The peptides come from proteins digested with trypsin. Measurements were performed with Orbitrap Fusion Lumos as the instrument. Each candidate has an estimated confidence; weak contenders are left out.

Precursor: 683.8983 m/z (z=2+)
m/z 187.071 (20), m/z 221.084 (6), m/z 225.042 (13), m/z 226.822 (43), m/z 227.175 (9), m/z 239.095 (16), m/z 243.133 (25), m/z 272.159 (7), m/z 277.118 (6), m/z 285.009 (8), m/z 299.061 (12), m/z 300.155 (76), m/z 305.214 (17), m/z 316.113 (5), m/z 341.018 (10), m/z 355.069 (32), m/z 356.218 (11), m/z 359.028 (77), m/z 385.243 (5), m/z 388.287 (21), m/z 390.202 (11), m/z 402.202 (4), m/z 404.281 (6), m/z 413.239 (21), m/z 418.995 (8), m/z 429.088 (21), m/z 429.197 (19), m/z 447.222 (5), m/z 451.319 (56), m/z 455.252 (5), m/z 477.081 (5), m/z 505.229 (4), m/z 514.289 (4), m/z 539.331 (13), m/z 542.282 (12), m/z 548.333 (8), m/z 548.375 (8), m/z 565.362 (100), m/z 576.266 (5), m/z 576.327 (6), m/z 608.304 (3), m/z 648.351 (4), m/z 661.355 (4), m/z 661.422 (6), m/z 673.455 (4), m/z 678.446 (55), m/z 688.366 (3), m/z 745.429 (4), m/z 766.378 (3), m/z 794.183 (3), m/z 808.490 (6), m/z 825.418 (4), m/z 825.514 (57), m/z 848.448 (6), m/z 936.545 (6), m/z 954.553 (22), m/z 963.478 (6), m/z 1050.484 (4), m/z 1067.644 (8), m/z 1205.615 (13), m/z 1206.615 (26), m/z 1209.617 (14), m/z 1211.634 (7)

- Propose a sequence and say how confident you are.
  DAILEFLNK[TMTpro] - 99%

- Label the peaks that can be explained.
  b2 187.071
internal IL 227.175
internal LE 243.133
a3 272.159
internal EF 277.118
b3 300.155
intact tag 305.214
internal ILE 356.218
a4 385.243
internal LEF 390.202
b4 413.239
y1 451.319
a5 514.289
b5 542.282
y2-NH3 548.333
y2 565.362
y3-NH3 661.422
y3 678.446
y4-NH3 808.490
y4 825.514
y5-H2O 936.545
y5 954.553
y6 1067.644